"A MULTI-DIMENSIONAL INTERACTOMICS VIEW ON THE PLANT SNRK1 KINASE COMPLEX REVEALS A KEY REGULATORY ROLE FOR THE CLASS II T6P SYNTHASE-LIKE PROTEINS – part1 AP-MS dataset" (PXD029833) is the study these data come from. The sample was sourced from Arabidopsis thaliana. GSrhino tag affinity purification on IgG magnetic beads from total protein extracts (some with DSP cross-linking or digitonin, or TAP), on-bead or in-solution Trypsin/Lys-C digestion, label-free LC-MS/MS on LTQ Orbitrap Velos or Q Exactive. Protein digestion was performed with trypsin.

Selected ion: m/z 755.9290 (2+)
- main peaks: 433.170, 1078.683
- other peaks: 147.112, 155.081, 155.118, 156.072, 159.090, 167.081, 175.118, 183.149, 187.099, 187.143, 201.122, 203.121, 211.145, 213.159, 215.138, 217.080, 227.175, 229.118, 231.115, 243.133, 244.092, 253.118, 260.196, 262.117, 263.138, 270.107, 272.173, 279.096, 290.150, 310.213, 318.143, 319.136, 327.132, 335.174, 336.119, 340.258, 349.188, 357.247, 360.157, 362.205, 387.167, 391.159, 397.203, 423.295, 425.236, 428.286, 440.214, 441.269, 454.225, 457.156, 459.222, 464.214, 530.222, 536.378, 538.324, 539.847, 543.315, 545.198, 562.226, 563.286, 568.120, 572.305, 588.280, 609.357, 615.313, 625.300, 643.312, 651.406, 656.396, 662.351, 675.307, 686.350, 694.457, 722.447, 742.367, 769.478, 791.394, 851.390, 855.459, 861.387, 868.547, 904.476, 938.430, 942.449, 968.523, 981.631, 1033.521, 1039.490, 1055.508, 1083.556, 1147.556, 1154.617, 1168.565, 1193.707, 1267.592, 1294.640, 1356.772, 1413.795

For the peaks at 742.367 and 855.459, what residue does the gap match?
Between the peaks lies a gap of 113.092, matching leucine or isoleucine (L/I), for which the residue mass is 113.084.

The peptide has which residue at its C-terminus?
It is lysine (K).

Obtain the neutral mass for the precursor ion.
1509.843 Da. Working: subtract the proton mass 1.00728 from the m/z, then multiply by 2.

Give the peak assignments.
147.11,y1
155.08,b2
183.15,internal PI-CO
201.12,internal ID-CO
211.15,internal PI
213.16,internal IV
227.18,internal LI
229.12,internal ID
260.20,y2
279.10,internal YD
290.15,a3
310.21,internal PIV
318.14,b3
336.12,internal GYD
357.25,y3
397.20,internal IDAP
423.30,internal PIVL
425.24,internal DPIV
428.29,y4
433.17,b4
441.27,internal VLID
530.22,b5
536.38,internal PIVLI
539.85,y10++
543.32,y5
615.31,a6
625.30,b6-H2O
643.31,b6
651.41,internal PIVLID
656.40,y6
742.37,b7
769.48,y7
855.46,b8
868.55,y8
981.63,y9
1078.68,y10
1193.71,y11
1356.77,y12
1413.80,y13

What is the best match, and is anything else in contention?
PGYDPIVLIDAPLK, almost certain

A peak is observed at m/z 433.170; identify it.
m/z 433.170: b4, the first 4 residues (PGYD), charge 1+.

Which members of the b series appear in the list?
b2, b3, b4, b5, b6, b7 and b8.